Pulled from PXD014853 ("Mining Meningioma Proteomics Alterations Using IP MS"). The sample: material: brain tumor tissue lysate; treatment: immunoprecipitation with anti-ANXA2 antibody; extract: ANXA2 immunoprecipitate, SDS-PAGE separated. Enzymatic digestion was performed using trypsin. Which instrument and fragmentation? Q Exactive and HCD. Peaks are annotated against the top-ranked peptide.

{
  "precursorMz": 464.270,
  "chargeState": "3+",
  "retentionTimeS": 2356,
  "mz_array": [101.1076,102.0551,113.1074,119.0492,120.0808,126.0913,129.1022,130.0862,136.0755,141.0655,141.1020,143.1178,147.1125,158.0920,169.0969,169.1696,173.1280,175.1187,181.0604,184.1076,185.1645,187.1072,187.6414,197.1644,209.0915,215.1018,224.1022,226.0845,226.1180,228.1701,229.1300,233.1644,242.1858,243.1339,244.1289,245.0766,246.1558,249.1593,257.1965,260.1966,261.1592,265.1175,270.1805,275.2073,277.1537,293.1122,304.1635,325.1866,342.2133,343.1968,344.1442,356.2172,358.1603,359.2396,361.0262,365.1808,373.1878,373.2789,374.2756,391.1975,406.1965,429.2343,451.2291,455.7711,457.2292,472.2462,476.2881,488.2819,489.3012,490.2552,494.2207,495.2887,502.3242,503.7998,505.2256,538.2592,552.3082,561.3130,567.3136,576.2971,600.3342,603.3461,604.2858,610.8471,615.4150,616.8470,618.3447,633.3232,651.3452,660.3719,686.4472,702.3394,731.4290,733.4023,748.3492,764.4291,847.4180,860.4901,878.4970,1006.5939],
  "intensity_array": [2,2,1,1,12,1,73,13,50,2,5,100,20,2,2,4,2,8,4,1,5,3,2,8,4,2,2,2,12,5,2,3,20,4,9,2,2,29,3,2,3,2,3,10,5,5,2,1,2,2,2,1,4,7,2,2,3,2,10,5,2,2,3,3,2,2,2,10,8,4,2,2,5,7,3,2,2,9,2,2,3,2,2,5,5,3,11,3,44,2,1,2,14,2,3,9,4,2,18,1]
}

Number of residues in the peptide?
Length: 11 residues.

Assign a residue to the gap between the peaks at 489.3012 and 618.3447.
The gap amounts to 129.0435; the matching residue is glutamate (E) at residue mass 129.0426.

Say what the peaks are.
Imm-K 101.1076, Imm-E 102.0551, Imm-F 120.0808, y(1)-H2O 129.1022, y(1)-NH3 130.0862, a(1) 143.1178, y(1) 147.1125, y(3)++ 187.6414, a(2) 242.1858, y(2)-H2O 257.1965, b(2) 270.1805, y(2) 275.2073, int(VDK) 343.1968, int(EDV) 344.1442, int(LED) 358.1603, y(3) 374.2756, int(DKF) 391.1975, int(LEDV) 457.2292, y(4) 489.3012, b(4)-H2O 495.2887, y(8)++ 503.7998, int(FLED) 505.2256, y(9)-H2O++ 552.3082, y(9)++ 561.3130, y(5)-H2O 600.3342, y(10)++ 610.8471, y(5) 618.3447, b(5) 660.3719, y(6) 731.4290, y(7)-H2O 860.4901, y(7) 878.4970, y(8) 1006.5939

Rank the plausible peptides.
1. (cam)-LVDKFLEDVKK	0.90

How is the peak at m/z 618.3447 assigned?
The peak at m/z 618.3447 is y(5): the last 5 residues (EDVKK), charge 1+.

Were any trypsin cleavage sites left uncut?
2; cleavage was missed after K4 and K10.

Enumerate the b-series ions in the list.
b2 and b5.

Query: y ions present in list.
y1, y2, y3, y4, y5, y6, y7, y8, y9 and y10.